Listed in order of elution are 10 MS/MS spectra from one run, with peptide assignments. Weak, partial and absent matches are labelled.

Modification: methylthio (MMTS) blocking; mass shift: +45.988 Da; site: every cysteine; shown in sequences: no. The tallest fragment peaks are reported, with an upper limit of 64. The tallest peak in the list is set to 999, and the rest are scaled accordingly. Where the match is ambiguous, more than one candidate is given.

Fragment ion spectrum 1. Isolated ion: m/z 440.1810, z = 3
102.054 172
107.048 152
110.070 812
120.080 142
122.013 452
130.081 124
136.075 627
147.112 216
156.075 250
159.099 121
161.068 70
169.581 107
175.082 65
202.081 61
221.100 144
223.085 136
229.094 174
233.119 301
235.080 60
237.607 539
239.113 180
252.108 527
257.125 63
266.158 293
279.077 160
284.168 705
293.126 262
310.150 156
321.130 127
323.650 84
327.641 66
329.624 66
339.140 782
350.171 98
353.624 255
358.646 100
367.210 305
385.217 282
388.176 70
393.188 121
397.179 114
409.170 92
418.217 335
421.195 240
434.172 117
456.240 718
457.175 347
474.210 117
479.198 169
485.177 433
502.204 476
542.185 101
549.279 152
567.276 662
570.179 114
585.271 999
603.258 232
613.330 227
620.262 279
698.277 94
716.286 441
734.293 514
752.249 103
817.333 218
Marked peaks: y(1) 147.112, y(2) 284.168, y(3) 385.217, y(6) 716.286, y(6)(2+) 358.646, y(7) 817.333, y(7)(2+) 409.170, b(2) 252.108, b(3) 339.140, b(4) 502.204, b(5) 603.258, b(6) 752.249, y(3)-H2O 367.210, y(5)-H2O 549.279, y(6)-H2O 698.277, b(2)-NH3 235.080, b(3)-H2O 321.130, b(3)-H2O(2+) 161.068, b(4)-NH3 485.177, b(5)-H2O(2+) 293.126, a(4) 474.210, p-H2O(3+) 434.172, internal NS 202.081, internal TH 239.113, internal ATH 310.150, H immonium 110.070, Y immonium 136.075
First choice: HNSYTCE[Dehydrated]ATHK, weak; alternatively HNSYTCEAT[Dehydrated]HK, very weak
Too few site-determining ions to place the modification firmly.

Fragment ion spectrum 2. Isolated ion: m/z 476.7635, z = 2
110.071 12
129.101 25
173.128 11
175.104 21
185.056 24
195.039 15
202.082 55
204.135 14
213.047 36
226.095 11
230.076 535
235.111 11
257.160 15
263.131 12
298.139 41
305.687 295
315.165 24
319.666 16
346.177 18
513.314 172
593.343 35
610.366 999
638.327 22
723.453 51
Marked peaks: y(4) 513.314, y(4)(2+) 257.160, y(5) 610.366, y(5)(2+) 305.687, y(6) 723.453, b(2) 230.076, y(5)-NH3 593.343, b(2)-NH3 213.047, a(2) 202.082, a(3) 315.165
First choice: DNIPPQIR, moderate

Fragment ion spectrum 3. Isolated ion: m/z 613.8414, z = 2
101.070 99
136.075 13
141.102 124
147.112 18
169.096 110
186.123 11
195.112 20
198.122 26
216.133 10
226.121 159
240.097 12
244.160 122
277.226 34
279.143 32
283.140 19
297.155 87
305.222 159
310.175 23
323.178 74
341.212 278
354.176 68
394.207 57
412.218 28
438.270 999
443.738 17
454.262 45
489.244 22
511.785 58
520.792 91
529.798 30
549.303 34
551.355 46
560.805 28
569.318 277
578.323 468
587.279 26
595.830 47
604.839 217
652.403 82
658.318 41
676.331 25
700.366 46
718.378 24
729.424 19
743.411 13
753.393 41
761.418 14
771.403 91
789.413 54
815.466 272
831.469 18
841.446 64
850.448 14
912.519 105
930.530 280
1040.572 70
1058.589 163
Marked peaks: no assignments
First choice: not identified

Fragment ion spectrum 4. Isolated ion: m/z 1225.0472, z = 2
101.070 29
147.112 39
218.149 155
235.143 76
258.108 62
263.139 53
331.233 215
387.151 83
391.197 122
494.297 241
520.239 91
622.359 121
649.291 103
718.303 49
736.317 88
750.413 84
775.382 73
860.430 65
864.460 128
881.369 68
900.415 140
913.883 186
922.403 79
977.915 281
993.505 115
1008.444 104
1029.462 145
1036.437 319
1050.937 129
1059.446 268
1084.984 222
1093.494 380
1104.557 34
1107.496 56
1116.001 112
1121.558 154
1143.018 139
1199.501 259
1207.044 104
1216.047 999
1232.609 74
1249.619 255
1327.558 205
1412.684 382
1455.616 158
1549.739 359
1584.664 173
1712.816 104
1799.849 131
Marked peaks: y(1) 147.112, y(2) 218.149, y(3) 331.233, y(4) 494.297, y(5) 622.359, y(6) 750.413, y(7) 864.460, y(8) 993.505, y(9) 1121.558, y(10) 1249.619, y(11) 1412.684, y(12) 1549.739, y(12)(2+) 775.382, y(13) 1712.816, y(14) 1799.849, y(14)(2+) 900.415, y(16)(2+) 1029.462, y(17)(2+) 1093.494, y(18)(2+) 1143.018, b(2) 263.139, b(3) 391.197, b(4) 520.239, b(5) 649.291, b(6) 736.317, b(8) 1036.437, b(9) 1199.501, b(10) 1327.558, b(11) 1455.616, b(12) 1584.664, b(14)(2+) 913.883, b(15)(2+) 977.915, b(16)(2+) 1059.446, b(17)(2+) 1116.001, y(17)-NH3(2+) 1084.984, b(6)-H2O 718.303, b(7)-H2O 881.369, b(16)-NH3(2+) 1050.937, a(2) 235.143, a(8) 1008.444, p-NH3(2+) 1216.047, internal QE 258.108, internal QEE 387.151, Q immonium 101.070
First choice: YVQEESYHYQQENQQYLAK selected as M+1, strong

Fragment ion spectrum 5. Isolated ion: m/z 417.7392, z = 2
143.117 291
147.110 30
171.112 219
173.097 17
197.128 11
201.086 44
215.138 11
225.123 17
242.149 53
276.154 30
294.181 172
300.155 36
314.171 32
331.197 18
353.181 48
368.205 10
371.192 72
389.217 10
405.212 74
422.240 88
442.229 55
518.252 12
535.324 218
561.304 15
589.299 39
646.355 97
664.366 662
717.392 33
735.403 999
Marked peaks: y(2) 294.181, y(3) 422.240, y(4) 535.324, y(5) 664.366, y(6) 735.403, y(6)(2+) 368.205, b(2) 171.112, b(3) 300.155, y(3)-NH3 405.212, y(5)-H2O 646.355, y(6)-H2O 717.392, a(2) 143.117, internal AE 201.086, internal LQ 242.149, internal AEL 314.171, internal ELQ-H2O 353.181, internal ELQ 371.192, internal LQF 389.217, internal AELQ 442.229
First choice: VAELQFK, very strong

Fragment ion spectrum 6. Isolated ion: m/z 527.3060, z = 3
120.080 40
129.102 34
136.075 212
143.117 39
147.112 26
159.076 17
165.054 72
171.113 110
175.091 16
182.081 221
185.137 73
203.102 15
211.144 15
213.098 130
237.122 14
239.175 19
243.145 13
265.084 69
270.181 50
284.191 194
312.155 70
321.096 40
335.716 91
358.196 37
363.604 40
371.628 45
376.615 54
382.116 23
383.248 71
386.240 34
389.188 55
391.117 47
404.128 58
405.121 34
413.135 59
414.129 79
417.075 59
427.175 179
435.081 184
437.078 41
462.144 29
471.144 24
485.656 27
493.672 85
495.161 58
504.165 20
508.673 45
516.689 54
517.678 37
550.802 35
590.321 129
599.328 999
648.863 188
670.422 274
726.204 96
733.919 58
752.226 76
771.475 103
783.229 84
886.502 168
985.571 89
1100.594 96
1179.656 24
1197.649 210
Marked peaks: y(1) 147.112, y(6) 670.422, y(6)(2+) 335.716, y(7) 771.475, y(7)(2+) 386.240, y(8) 886.502, y(9) 985.571, y(10) 1100.594, y(10)(2+) 550.802, y(11) 1197.649, y(11)(2+) 599.328, y(12)(2+) 648.863, y(14)(2+) 733.919, b(2) 171.113, y(1)-H2O 129.102, y(11)-H2O(2+) 590.321, a(2) 143.117, internal GIV 270.181, internal VPD 312.155
First choice: IGIVPDVDTPAVNK[Methyl]K, moderate

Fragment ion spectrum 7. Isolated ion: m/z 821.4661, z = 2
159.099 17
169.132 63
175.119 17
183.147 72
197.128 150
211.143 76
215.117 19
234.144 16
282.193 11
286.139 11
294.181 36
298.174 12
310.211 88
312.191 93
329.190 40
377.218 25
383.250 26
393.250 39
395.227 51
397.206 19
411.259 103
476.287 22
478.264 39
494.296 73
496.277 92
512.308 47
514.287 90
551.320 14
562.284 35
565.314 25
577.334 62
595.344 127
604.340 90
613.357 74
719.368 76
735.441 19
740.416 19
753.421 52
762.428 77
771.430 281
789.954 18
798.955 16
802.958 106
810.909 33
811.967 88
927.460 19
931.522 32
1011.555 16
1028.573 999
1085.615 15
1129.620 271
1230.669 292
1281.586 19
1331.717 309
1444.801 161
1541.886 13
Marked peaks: y(1) 175.119, y(5) 604.340, y(6) 719.368, y(8) 931.522, y(9) 1028.573, y(10) 1129.620, y(10)(2+) 565.314, y(11) 1230.669, y(12) 1331.717, y(13) 1444.801, y(14)(2+) 771.430, b(2) 197.128, b(3) 310.211, b(4) 411.259, b(5) 512.308, b(6) 613.357, y(9)-NH3 1011.555, y(14)-H2O(2+) 762.428, b(4)-H2O 393.250, b(5)-H2O 494.296, b(6)-H2O 595.344, a(2) 169.132, p-H2O(2+) 811.967, internal PL-CO 183.147, internal PL 211.143, internal PLT-H2O 294.181, internal PLT 312.191, internal PLTTT 514.287
First choice: VPLTTTPLVDSQITR selected as M+1, very strong

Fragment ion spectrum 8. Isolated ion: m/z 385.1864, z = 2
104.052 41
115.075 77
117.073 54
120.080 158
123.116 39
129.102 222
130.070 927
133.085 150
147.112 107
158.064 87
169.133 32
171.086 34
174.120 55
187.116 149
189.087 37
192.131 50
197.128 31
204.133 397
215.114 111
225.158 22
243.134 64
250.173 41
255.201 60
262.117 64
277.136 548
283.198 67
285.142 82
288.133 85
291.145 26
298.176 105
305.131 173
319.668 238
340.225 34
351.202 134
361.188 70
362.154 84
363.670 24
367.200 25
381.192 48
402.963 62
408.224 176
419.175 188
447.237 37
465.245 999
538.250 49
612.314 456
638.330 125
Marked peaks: y(1) 147.112, y(2) 204.133, y(3) 351.202, y(4) 408.224, y(5) 465.245, y(6) 612.314, b(1) 158.064, b(2) 305.131, b(3) 362.154, b(4) 419.175, y(1)-H2O 129.102, a(1) 130.070, a(2) 277.136, internal FGG 262.117, M immonium 104.052, F immonium 120.080
First choice: [Delta:H(2)C(2)]-MFGGFGK, strong

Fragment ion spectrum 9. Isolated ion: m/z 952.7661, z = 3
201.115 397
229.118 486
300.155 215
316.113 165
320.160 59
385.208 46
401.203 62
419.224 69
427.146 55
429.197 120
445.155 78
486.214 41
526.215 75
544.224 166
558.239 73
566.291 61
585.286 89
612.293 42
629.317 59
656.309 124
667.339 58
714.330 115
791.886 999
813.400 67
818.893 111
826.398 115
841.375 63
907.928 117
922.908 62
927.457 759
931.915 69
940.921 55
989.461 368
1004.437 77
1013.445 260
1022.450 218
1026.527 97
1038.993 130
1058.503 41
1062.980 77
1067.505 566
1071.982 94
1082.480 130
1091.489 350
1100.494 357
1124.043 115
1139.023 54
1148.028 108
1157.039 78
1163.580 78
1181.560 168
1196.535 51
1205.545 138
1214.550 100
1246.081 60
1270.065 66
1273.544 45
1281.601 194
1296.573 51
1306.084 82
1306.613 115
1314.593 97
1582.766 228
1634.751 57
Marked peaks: y(5) 419.224, y(6) 566.291, y(7) 667.339, y(17)(2+) 940.921, y(18)(2+) 1022.450, y(19)(2+) 1071.982, y(20)(2+) 1100.494, y(21)(2+) 1157.039, y(22)(2+) 1214.550, y(24)(2+) 1314.593, b(2) 229.118, b(3) 300.155, b(4) 429.197, b(5) 544.224, b(7) 714.330, b(8) 813.400, y(11)-NH3(2+) 585.286, y(17)-H2O(2+) 931.915, y(18)-H2O(2+) 1013.445, y(19)-H2O(2+) 1062.980, y(20)-H2O(2+) 1091.489, y(21)-H2O(2+) 1148.028, y(22)-H2O(2+) 1205.545, y(23)-H2O(2+) 1270.065, y(24)-NH3(2+) 1306.084, b(5)-H2O 526.215, b(24)-NH3(2+) 1296.573, a(4) 401.203, internal AED 316.113, internal GVY 320.160, internal DLGV 385.208, internal EAED 445.155
First choice: VEAEDLGVYFCSQ[Ammonia-loss]VTHVPWTFGGGTK, very weak

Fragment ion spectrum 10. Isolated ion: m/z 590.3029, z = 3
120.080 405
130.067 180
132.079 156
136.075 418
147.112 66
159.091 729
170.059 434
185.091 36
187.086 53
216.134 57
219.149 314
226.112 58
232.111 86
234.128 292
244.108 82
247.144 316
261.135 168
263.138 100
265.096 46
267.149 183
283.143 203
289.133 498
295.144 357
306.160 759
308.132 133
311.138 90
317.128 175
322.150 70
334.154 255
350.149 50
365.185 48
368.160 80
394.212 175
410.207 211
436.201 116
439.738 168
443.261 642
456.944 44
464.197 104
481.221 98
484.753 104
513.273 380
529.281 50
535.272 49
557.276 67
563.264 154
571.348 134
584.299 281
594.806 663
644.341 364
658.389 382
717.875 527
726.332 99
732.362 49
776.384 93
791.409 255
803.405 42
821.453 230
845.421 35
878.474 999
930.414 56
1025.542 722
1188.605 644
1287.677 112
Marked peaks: y(1) 147.112, y(4) 443.261, y(6) 658.389, y(7) 821.453, y(8) 878.474, y(8)(2+) 439.738, y(9) 1025.542, y(9)(2+) 513.273, y(10) 1188.605, y(10)(2+) 594.806, y(11) 1287.677, y(11)(2+) 644.341, y(12)(2+) 717.875, y(13)(2+) 791.409, b(2) 334.154, b(3) 481.221, a(2) 306.160, p-NH3(3+) 584.299, internal SK 216.134, internal FV-CO 219.149, internal FV 247.144, internal VY 263.138, internal FF-CO 267.149, internal YF-CO 283.143, internal FF 295.144, internal YF 311.138, internal YFG 368.160, internal FFV 394.212, internal FVY 410.207, internal FFVY 557.276, F immonium 120.080, Y immonium 136.075, W immonium 159.091
First choice: WFFVYFGYSKPQAK selected as M+1, very strong

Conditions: Proteins were proteolysed with trypsin. Instrument: LTQ Orbitrap Elite.